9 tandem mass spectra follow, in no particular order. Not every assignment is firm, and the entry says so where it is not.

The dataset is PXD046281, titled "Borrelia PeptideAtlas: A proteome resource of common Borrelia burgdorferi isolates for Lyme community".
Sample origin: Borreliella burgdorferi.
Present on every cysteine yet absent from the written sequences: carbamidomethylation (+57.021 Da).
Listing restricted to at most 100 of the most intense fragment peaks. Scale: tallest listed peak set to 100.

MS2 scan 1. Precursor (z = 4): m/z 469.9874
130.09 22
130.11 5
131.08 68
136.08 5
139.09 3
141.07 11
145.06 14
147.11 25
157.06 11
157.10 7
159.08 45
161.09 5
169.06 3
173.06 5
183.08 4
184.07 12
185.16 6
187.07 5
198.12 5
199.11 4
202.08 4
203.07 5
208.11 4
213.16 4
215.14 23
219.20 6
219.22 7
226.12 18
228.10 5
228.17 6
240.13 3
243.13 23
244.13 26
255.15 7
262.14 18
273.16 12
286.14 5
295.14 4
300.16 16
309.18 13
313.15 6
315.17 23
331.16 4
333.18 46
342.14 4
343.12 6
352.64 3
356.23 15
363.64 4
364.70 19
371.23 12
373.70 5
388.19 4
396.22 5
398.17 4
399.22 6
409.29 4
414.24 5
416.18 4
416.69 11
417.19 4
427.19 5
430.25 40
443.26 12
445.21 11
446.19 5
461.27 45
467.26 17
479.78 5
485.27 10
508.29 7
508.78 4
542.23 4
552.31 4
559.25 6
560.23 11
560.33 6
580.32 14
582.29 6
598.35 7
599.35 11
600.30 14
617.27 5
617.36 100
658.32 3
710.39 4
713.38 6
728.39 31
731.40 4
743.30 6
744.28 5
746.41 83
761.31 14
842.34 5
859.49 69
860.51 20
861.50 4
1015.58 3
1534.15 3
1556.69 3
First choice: GTSDKNN(deam)GSGVLEGVKADK (80%) or GTSDKN(deam)NGSGVLEGVKADK (15%)
Protein match: Outer surface protein A (ospA, Q09087)
Peak assignments for the leading candidate: 130.09 -> y1-17, 131.08 -> a2, 141.07 -> b2-18, 145.06 -> internal GS, 147.11 -> y1, 157.10 -> internal GV, 159.08 -> b2, 169.06 -> internal EG-18, 173.06 -> internal N(deam)G, 184.07 -> internal GSG-18, 185.16 -> internal VL-28, 187.07 -> internal EG, 202.08 -> internal GSG, 203.07 -> internal SD, 213.16 -> internal VL, 215.14 -> internal LE-28, 228.10 -> b3-18, 228.17 -> internal VK, 243.13 -> internal LE, 244.13 -> y2-18, 262.14 -> y2, 286.14 -> internal EGV, 300.16 -> internal LEG, 309.18 -> y6(2+), 313.15 -> internal SDK-18, 315.17 -> y3-18, 331.16 -> internal SDK, 333.18 -> y3, 343.12 -> b4-18, 356.23 -> internal GVKA, 364.70 -> y7-18(2+), 373.70 -> y7(2+), 399.22 -> internal GVLE, 414.24 -> internal EGVK, 430.25 -> y8(2+), 443.26 -> y4-18, 445.21 -> internal SDKN, 461.27 -> y4, 479.78 -> y9(2+), 508.29 -> y10(2+), 580.32 -> y12(2+), 599.35 -> y6-18, 617.36 -> y6, 728.39 -> y7-18, 746.41 -> y7, 859.49 -> y8, 1015.58 -> y10

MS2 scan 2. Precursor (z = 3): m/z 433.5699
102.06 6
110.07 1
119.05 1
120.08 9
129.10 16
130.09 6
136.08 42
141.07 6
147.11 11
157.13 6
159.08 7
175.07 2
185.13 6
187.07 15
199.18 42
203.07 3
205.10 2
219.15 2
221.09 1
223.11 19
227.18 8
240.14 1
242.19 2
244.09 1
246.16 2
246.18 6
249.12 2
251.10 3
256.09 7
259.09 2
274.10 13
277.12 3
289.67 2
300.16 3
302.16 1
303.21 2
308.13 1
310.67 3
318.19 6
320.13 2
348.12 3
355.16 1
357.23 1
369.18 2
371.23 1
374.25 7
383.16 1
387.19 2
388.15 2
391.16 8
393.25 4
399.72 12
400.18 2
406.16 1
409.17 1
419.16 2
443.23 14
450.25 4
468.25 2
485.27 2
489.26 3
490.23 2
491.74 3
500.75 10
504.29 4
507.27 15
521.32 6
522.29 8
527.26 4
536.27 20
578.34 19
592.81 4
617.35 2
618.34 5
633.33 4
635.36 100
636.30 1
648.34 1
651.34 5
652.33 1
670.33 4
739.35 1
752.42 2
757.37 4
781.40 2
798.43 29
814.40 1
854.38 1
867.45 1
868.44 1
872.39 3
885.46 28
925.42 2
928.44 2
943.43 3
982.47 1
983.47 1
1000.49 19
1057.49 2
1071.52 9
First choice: unknown

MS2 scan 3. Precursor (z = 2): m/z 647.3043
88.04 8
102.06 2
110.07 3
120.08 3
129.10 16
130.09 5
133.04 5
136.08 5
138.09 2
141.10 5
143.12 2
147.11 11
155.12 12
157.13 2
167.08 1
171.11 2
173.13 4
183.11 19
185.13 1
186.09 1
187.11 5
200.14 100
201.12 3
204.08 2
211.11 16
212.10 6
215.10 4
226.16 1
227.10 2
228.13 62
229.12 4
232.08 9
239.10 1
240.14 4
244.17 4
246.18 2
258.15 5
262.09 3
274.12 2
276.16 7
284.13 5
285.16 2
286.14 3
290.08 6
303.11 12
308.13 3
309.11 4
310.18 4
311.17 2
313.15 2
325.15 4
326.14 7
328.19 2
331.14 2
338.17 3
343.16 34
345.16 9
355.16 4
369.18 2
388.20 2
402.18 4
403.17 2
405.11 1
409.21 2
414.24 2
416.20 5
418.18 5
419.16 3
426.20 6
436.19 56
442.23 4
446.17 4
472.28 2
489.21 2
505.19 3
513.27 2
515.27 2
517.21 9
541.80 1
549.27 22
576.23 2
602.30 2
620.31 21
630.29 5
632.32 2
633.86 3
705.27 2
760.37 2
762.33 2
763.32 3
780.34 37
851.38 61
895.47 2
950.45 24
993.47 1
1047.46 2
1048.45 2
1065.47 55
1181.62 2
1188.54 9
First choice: NLDVACAICEK with an M+1 precursor (99%)
Chemical formula: C52H89N15O19S2
Calculated mass: 1291.5901 Da
Residues whose order the peaks leave open: N1-L2
Peak assignments: 88.04 -> immonium D, 102.06 -> immonium E, 129.10 -> y1-18, 130.09 -> y1-17, 133.04 -> immonium C(cam), 143.12 -> internal VA-28, 147.11 -> y1, 157.13 -> internal AI-28, 171.11 -> internal VA, 185.13 -> internal AI, 187.11 -> internal DV-28, 200.14 -> a2, 201.12 -> internal LD-28, 204.08 -> internal AC-28, 211.11 -> b2-17, 215.10 -> internal DV, 228.13 -> b2, 229.12 -> internal LD, 232.08 -> internal AC, 258.15 -> y2-18, 262.09 -> internal CE-28, 274.12 -> internal IC, 276.16 -> y2, 286.14 -> internal DVA, 290.08 -> internal CE, 303.11 -> internal ACA, 325.15 -> b3-18, 326.14 -> b3-17, 328.19 -> internal LDV, 331.14 -> internal VAC, 343.16 -> b3, 345.16 -> internal CAI, 402.18 -> internal VACA, 403.17 -> internal ICE, 414.24 -> a4, 416.20 -> internal ACAI, 418.18 -> y3-18, 419.16 -> y3-17, 436.19 -> y3, 442.23 -> b4, 446.17 -> internal DVAC, 505.19 -> internal CAIC, 513.27 -> b5, 549.27 -> y4, 602.30 -> y5-18, 620.31 -> y5, 762.33 -> y6-18, 763.32 -> y6-17, 780.34 -> y6, 851.38 -> y7, 950.45 -> y8, 1047.46 -> y9-18, 1048.45 -> y9-17, 1065.47 -> y9

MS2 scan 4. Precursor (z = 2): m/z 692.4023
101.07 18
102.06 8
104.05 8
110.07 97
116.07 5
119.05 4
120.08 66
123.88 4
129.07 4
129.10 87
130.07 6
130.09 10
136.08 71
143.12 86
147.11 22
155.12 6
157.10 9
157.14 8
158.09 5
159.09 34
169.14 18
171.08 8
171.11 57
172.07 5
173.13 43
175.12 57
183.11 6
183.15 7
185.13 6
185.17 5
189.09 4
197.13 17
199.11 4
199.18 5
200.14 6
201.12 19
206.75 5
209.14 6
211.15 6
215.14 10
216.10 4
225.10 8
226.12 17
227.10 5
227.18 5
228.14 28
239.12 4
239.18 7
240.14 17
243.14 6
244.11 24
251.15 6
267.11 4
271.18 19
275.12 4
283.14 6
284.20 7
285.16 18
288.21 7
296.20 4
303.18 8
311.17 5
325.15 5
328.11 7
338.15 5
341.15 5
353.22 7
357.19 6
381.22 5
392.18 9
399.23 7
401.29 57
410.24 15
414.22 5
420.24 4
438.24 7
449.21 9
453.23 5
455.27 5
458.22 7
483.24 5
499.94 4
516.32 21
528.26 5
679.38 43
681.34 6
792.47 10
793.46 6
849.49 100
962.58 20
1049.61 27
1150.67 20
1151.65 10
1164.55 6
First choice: (ac)-KLDILENN(deam)LLR (98%)
Chemical formula: C61H106N16O20
Calculated mass: 1382.7769 Da
Precursor mass error: +9.5 ppm
Residues whose order the peaks leave open: I4-N7
Peak assignments: 102.06 -> immonium E, 143.12 -> a1, 158.09 -> y1-17, 171.11 -> b1, 175.12 -> y1, 271.18 -> y2-17, 284.20 -> b2, 288.21 -> y2, 381.22 -> b3-18, 399.23 -> b3, 401.29 -> y3, 516.32 -> y4

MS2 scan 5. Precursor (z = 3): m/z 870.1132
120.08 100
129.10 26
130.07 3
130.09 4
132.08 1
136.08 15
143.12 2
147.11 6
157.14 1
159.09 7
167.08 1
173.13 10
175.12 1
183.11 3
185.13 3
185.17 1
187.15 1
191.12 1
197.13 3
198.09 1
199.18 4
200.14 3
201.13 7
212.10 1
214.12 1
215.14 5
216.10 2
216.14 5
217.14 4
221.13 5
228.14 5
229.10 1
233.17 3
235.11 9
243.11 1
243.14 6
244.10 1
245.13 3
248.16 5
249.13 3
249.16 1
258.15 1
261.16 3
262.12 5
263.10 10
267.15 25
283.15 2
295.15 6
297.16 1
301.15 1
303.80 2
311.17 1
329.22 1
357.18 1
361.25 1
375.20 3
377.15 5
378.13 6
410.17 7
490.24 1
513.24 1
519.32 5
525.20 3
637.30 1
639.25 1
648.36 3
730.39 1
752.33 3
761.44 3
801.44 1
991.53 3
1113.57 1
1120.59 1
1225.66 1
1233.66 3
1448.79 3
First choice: FFDFDFN(deam)LISKIETELEGTLTK (55%) or FFDFDFNLISKIETELEGTLTK with an M+1 precursor (45%)
Peak assignments for the leading candidate: 120.08 -> immonium F, 129.10 -> y1-18, 130.09 -> y1-17, 147.11 -> y1, 173.13 -> internal IS-28, 183.11 -> internal IS-18, 187.15 -> internal TL-28, 197.13 -> internal TL-18, 201.13 -> internal IS, 215.14 -> internal TL, 216.14 -> internal SK, 235.11 -> internal FD-28, 243.14 -> internal IE, 248.16 -> y2, 249.16 -> y2 iso1, 263.10 -> internal FD, 267.15 -> a2, 295.15 -> b2, 329.22 -> internal ISK, 361.25 -> y3, 378.13 -> internal DFD, 410.17 -> b3, 519.32 -> y5, 525.20 -> internal FDFD, 648.36 -> y6, 761.44 -> y7, 991.53 -> y9, 1120.59 -> y10, 1233.66 -> y11, 1448.79 -> y13

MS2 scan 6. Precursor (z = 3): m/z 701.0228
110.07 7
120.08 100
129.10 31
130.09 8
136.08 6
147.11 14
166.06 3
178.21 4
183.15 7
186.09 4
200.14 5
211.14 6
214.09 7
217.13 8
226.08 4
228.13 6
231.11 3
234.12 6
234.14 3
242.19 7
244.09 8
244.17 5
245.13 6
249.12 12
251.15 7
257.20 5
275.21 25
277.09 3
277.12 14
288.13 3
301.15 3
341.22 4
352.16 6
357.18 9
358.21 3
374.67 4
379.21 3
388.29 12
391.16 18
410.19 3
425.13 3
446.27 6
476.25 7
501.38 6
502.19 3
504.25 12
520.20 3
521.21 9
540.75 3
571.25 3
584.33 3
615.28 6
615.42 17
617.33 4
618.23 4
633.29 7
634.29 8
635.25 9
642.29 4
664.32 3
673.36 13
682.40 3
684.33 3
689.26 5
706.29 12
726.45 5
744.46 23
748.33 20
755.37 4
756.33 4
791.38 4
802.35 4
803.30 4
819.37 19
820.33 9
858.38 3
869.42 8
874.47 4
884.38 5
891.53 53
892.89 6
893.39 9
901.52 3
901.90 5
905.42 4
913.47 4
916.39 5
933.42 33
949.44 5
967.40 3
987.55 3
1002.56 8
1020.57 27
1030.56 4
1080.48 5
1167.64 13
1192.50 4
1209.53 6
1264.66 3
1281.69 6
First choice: IPFM(ox)ENANFEFENLIKK with an M+1 precursor (98%)
Chemical formula: C97H146N22O28S
Calculated mass: 2099.0398 Da
Residues whose order the peaks leave open: I1-P2, M4-E5
Peak assignments: 120.08 -> immonium F, 129.10 -> y1-18, 130.09 -> y1-17, 147.11 -> y1, 183.15 -> a2, 186.09 -> internal NA, 200.14 -> internal NL-28, 211.14 -> b2, 217.13 -> internal PF-28, 226.08 -> internal EN-18, 228.13 -> internal NL, 242.19 -> internal IK, 244.09 -> internal EN, 245.13 -> internal PF, 249.12 -> internal FE-28, 257.20 -> y2-18, 275.21 -> y2, 277.09 -> internal M(ox)E, 277.12 -> internal FE, 341.22 -> internal NLI, 357.18 -> internal ENL, 358.21 -> b3, 388.29 -> y3, 391.16 -> internal NFE, 446.27 -> y7(2+), 501.38 -> y4, 504.25 -> internal FENL, 520.20 -> internal EFEN, 521.21 -> internal PFM(ox)E, 584.33 -> y9(2+), 615.42 -> y5, 634.29 -> b5, 635.25 -> internal PFM(ox)EN, 684.33 -> b6-64, 706.29 -> internal PFM(ox)ENA, 726.45 -> y6-18, 744.46 -> y6, 748.33 -> b6, 755.37 -> b7-64, 791.38 -> a7, 802.35 -> b7-17, 819.37 -> b7, 869.42 -> b8-64, 891.53 -> y7, 905.42 -> a8, 916.39 -> b8-17, 933.42 -> b8, 1002.56 -> y8-18, 1020.57 -> y8, 1080.48 -> b9, 1167.64 -> y9, 1192.50 -> b10-17, 1209.53 -> b10, 1264.66 -> y10-17, 1281.69 -> y10

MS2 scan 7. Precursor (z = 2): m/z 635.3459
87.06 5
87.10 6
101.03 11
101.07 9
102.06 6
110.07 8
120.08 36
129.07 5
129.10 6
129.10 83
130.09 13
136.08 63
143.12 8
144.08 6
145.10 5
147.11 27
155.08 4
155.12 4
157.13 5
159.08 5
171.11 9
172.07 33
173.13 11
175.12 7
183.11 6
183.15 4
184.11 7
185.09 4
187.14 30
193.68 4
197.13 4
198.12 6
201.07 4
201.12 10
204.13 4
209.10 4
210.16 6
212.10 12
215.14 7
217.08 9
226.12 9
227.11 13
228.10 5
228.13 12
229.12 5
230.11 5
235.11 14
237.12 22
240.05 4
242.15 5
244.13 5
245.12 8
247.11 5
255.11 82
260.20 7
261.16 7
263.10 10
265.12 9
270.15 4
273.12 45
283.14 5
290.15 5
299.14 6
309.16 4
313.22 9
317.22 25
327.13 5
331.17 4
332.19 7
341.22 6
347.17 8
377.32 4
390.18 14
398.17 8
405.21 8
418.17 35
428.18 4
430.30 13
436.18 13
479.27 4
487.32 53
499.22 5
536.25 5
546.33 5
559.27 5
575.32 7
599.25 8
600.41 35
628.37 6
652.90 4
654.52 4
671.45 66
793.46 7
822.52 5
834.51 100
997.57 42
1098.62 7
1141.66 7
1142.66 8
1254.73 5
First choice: (ac)-GATYYAIGLGIK with an M+1 precursor (90%)
Chemical formula: C60H93N13O17
Calculated mass: 1267.6812 Da
Residues whose order the peaks leave open: G1-A2
Peak assignments: 129.10 -> y1-18, 130.09 -> y1-17, 136.08 -> immonium Y, 147.11 -> y1, 228.13 -> internal GLG, 242.15 -> internal AIG, 244.13 -> a3, 260.20 -> y2, 317.22 -> y3, 341.22 -> internal IGLG, 398.17 -> internal YYA, 405.21 -> internal YAIG, 428.18 -> internal TYY, 430.30 -> y4, 487.32 -> y5, 499.22 -> internal ATYY, 600.41 -> y6, 671.45 -> y7, 834.51 -> y8, 997.57 -> y9, 1098.62 -> y10

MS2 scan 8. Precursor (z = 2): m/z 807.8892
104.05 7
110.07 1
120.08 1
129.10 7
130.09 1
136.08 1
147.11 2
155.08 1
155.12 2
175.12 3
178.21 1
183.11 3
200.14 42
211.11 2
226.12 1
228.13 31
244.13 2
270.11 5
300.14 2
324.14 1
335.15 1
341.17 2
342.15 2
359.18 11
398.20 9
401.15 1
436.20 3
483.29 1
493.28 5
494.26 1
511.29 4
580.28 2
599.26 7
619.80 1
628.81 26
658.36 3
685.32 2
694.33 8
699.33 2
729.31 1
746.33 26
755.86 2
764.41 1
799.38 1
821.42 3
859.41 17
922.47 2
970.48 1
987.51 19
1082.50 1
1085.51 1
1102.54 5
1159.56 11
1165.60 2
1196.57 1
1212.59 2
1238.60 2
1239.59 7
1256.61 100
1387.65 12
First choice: NLMPGDKIFYTCR (99%)
Chemical formula: C71H111N19O20S2
Calculated mass: 1613.7694 Da
Precursor mass error: -3.4 ppm
Residues whose order the peaks leave open: N1-L2
Peak assignments: 104.05 -> immonium M, 120.08 -> immonium F, 136.08 -> immonium Y, 155.08 -> internal PG, 175.12 -> y1, 200.14 -> a2, 211.11 -> b2-17, 228.13 -> b2, 244.13 -> internal DK, 270.11 -> internal PGD, 335.15 -> y2, 341.17 -> b3-18, 342.15 -> b3-17, 359.18 -> b3, 398.20 -> internal PGDK, 401.15 -> internal MPGD, 436.20 -> y3, 494.26 -> y7(2+), 511.29 -> internal PGDKI, 580.28 -> y9(2+), 599.26 -> y4, 619.80 -> y10-18(2+), 628.81 -> y10(2+), 658.36 -> internal PGDKIF, 685.32 -> y11-18(2+), 694.33 -> y11(2+), 729.31 -> y5-17, 746.33 -> y5, 799.38 -> p-17(2+), 859.41 -> y6, 970.48 -> y7-17, 987.51 -> y7, 1085.51 -> y8-17, 1102.54 -> y8, 1159.56 -> y9, 1238.60 -> y10-18, 1239.59 -> y10-17, 1256.61 -> y10, 1387.65 -> y11

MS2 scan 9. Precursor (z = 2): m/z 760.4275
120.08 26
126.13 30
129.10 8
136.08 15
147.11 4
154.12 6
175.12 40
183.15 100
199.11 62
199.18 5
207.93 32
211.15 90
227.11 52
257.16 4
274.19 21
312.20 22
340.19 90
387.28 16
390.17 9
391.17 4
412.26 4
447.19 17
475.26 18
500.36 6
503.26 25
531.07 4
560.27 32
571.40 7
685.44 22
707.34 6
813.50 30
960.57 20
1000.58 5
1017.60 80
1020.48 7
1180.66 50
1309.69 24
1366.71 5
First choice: unidentified